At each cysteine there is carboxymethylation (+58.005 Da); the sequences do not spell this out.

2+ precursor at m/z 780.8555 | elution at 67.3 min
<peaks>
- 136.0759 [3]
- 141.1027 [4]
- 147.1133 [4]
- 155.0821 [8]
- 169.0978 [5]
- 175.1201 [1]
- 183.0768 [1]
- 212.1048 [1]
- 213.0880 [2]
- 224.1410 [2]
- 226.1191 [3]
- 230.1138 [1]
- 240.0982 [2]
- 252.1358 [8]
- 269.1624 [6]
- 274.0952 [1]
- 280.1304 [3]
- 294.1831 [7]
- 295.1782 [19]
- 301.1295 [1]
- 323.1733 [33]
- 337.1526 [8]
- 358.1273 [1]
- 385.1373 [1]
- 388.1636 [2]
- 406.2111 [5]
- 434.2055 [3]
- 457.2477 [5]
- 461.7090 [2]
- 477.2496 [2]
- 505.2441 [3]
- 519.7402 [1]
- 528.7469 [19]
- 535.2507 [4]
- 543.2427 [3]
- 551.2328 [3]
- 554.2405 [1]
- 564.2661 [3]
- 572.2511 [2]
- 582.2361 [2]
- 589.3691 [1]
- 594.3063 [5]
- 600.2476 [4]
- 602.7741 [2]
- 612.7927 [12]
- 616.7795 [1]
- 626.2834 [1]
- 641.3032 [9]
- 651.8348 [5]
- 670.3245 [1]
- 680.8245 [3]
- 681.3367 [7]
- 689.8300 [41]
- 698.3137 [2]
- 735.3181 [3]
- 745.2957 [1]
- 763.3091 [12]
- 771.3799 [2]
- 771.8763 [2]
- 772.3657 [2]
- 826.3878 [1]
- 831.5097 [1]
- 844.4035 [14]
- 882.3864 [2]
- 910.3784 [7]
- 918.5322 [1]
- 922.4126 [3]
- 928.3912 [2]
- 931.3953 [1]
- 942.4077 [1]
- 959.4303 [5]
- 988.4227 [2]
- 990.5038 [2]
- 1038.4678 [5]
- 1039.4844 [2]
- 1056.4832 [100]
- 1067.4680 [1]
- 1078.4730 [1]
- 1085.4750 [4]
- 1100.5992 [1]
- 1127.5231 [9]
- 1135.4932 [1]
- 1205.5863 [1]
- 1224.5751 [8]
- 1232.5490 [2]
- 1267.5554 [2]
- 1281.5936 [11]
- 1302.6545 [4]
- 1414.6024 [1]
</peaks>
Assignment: (-17.03)-QAPGPAPDYSHYFK (high, 99%)
PTMs: cyclisation to pyroglutamate on the N-terminus | Elemental formula: C74H97N17O21 | Calculated monoisotopic mass: 1559.7045 Da | Cleavages seen: 12 of 13 | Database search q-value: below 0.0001 | Order not fixed by the main ion series: Q1-A2
Fragment matches: 147.1133 [y1], 294.1831 [y2], 457.2477 [y3], 594.3063 [y4], 681.3367 [y5], 844.4035 [y6], 959.4303 [y7], 1056.4832 [y8], 528.7469 [y8^2+], 1127.5231 [y9], 564.2661 [y9^2+], 1224.5751 [y10], 612.7927 [y10^2+], 1281.5936 [y11], 641.3032 [y11^2+], 689.8300 [y12^2+], 183.0768 [b2], 280.1304 [b3], 337.1526 [b4], 434.2055 [b5], 505.2441 [b6], 1267.5554 [b12], 1414.6024 [b13], 826.3878 [y6-H2O], 942.4077 [y7-NH3], 1038.4678 [y8-H2O], 519.7402 [y8-H2O^2+], 680.8245 [y12-H2O^2+], 155.0821 [a2], 252.1358 [a3], 406.2111 [a5], 477.2496 [a6], 141.1027 [AP-CO internal], 169.0978 [AP internal], 213.0880 [PD internal], 226.1191 [APG internal], 301.1295 [HY internal], 323.1733 [APGP internal], 388.1636 [YSH internal], 535.2507 [PGPAPD internal], 600.2476 [PDYSH internal], 763.3091 [PDYSHY internal], 136.0759 [immonium Y]

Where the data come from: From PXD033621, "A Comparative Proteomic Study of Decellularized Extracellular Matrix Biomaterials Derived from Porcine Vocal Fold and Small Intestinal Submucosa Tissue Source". The sample originates from Sus scrofa. Sample details: material: vocal fold; treatment: decellularized. Digestion protease: trypsin. Tandem mass spectra were obtained on Orbitrap Fusion.